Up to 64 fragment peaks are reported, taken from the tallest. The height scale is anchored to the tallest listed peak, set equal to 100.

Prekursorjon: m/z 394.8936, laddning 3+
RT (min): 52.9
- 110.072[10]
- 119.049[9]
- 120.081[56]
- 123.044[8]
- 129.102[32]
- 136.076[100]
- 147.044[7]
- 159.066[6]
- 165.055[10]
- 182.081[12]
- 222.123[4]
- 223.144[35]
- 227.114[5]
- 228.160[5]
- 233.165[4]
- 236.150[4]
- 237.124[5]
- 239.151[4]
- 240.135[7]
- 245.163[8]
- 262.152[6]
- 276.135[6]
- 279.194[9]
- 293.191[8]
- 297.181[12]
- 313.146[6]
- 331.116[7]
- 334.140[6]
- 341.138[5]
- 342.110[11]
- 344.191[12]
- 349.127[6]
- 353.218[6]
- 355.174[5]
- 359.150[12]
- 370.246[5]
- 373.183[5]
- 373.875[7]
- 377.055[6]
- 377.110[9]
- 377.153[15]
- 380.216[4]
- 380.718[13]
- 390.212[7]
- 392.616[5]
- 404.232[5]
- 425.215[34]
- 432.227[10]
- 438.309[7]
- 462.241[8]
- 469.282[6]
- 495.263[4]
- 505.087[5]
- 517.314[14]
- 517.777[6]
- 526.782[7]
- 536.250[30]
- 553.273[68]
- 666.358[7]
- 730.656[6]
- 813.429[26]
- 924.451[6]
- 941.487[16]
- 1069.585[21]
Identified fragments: 182.081: y1, 425.215: y3, 553.273: y4, 666.358: y5, 813.429: y6, 941.487: y7, 1069.585: y8, 370.246: b3, 517.314: b4, 536.250: y4-NH3, 924.451: y7-NH3, 462.241: y7-H2O++, 526.782: y8-NH3++, 353.218: b3-NH3, 276.135: internal QF, 404.232: internal KQF, 120.081: Imm-F, 136.076: Imm-Y
Proposed peptides:
1) IKQFLQSRY: high
Intensity explained: 53%
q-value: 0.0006
Taxon: Homo sapiens
Measured neutral mass: 1181.659 Da
Stretches of unproven order: S7-R8

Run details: The biological source of the sample is Homo sapiens. The sample: material: primary tumor tissue (colon); clinical group: colorectal adenocarcinoma; extract: HLA class I peptides (W6/32 immunoprecipitation). No protease digestion was performed before the peptides were measured. The mass spectrometer used for acquisition was Orbitrap Ascend.